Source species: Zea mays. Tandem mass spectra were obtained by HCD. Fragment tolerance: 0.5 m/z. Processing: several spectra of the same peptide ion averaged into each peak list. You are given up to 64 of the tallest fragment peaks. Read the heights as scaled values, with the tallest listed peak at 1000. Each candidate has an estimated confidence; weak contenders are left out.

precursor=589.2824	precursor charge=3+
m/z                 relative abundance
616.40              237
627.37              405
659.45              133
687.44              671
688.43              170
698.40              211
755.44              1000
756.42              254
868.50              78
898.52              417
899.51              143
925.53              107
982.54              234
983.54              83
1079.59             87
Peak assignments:
y5 627.37
y6 698.40
y7 755.44
y8 868.50
y9 925.53
y10 982.54
y11 1079.59
b5 616.40
b6 687.44
b9 898.52
a6 659.45
b6 isotope 688.43
y7 isotope 756.42
b9 isotope 899.51
y10 isotope 983.54
Top candidate: HYLAMAPGGLGAYSDSR
Assignment confidence: 99%
PTMs: none; Intensity explained: 100%